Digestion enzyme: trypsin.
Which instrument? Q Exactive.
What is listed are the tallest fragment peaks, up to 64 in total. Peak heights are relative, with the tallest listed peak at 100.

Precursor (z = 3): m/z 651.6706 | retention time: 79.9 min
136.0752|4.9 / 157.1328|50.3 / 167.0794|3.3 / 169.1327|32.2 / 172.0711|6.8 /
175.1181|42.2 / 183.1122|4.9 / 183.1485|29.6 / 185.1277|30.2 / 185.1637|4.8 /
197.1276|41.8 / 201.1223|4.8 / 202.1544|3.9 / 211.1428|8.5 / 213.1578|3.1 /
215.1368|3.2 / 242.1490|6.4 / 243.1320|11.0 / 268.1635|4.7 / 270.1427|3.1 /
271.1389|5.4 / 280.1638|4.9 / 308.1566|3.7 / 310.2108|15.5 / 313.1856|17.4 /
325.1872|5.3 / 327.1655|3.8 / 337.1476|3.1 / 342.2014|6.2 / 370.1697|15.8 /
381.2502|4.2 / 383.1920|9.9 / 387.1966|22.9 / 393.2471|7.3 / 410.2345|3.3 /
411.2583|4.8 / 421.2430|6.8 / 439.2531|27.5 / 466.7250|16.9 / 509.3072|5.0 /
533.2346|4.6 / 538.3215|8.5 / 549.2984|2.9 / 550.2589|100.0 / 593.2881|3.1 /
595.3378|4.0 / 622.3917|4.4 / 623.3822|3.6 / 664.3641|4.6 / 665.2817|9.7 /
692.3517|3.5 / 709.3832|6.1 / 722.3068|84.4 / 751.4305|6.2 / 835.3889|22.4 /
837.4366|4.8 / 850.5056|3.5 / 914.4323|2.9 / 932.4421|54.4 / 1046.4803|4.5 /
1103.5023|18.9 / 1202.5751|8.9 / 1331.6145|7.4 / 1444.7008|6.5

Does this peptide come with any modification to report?
No, there is none to report.

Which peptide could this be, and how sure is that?
ALQPVIEVGNPLGDYPDR
Reliability: secure
Other contenders: none

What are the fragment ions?
136.08 is imm. Y | 157.13 is a_2 | 169.13 is PV-CO internal | 172.07 is GN internal | 175.12 is y_1 | 183.15 is PL-CO internal | 185.13 is b_2 | 185.16 is VI-CO internal | 197.13 is PV internal | 211.14 is PL internal | 213.16 is VI internal | 215.14 is IE-CO internal | 242.15 is LQ internal | 243.13 is IE internal | 268.16 is PLG internal | 271.14 is VGN internal | 310.21 is PVI internal | 313.19 is b_3 | 325.19 is QPV internal | 342.20 is VIE internal | 370.17 is y_3-NH3 | 383.19 is PLGD internal | 387.20 is y_3 | 410.23 is b_4 | 439.25 is PVIE internal | 466.73 is y_8(2+) | 509.31 is b_5 | 533.23 is y_4-NH3 | 538.32 is PVIEV internal | 550.26 is y_4 | 595.34 is PVIEVG internal | 622.39 is b_6 | 665.28 is y_5 | 722.31 is y_6 | 751.43 is b_7 | 835.39 is y_7 | 850.51 is b_8 | 914.43 is y_8-H2O | 932.44 is y_8 | 1046.48 is y_9 | 1103.50 is y_10 | 1202.58 is y_11 | 1331.61 is y_12 | 1444.70 is y_13